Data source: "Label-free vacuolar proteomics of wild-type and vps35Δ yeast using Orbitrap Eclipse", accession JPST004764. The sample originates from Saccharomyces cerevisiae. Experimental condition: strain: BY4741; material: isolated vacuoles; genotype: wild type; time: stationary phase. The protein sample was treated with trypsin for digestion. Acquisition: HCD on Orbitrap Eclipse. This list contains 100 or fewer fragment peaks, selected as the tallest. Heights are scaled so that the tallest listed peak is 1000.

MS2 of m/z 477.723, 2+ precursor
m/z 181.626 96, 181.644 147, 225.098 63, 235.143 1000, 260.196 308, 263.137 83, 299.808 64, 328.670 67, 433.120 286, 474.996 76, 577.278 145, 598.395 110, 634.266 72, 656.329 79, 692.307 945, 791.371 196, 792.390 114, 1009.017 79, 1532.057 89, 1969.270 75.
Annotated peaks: y2 (260.196); y5 (577.278); y6 (692.307); y7 (791.371); b2 (263.137); a2 (235.143); int DSDD (433.120)
Interpretation: YVDSDDIK
Reliability: firm, 99%
Modified residues: none | Theoretical neutral mass: 953.4342 Da | Protein's organism: Saccharomyces cerevisiae | Cleavage: one end was not made by the enzyme | Residues the ladder does not order: S4-D6, I7-K8